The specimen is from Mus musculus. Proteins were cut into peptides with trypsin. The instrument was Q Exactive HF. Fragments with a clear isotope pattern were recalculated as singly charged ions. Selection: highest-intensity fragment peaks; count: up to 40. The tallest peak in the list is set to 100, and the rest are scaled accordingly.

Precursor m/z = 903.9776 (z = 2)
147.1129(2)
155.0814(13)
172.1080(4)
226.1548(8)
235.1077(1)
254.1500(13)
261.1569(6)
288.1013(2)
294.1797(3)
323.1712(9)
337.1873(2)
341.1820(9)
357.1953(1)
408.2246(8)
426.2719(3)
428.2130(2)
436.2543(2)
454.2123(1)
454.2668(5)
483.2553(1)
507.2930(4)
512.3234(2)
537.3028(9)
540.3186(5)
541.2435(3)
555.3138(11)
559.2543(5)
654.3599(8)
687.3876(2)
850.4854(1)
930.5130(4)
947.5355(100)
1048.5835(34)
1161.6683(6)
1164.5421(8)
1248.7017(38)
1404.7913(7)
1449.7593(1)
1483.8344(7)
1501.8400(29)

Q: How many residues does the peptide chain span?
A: 17 residues in total.

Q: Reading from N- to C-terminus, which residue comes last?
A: K = lysine.

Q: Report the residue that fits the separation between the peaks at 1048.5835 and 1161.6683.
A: Here the gap is 113.0848, a match for leucine or isoleucine (L/I) with its residue mass of 113.0841.

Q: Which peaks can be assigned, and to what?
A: 147.1129 y1 +K, 261.1569 y2 +N, 408.2246 y3 +F, 507.2930 y4 +V, 654.3599 y5 +F, 850.4854 y7 +PV, 947.5355 y8 +P, 1048.5835 y9 +T, 1161.6683 y10 +L, 1248.7017 y11 +S, 1404.7913 y13 +GV, 1501.8400 y14 +P, 559.2543 b6, 930.5130 y8-NH3, 1483.8344 y14-H2O, 288.1013 b3-H2O, 541.2435 b6-H2O, 155.0814 int PG, 254.1500 int PGV, 294.1797 int PPV, 341.1820 int PGVS, 454.2668 int PGVSL, 540.3186 int PPVFV, 555.3138 int PGVSLT, 687.3876 int PPVFVF

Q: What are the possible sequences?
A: SSMPGVSLTPPVFVFNK [very strong, 99%]

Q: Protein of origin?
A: Transmembrane and coiled-coil domain protein 3 (Tmcc3, Q8R310), residues 186 to 202.

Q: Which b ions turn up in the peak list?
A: b6.

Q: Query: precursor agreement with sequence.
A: The calculated m/z equals 903.9766; accordingly, the error equals +1.1 ppm.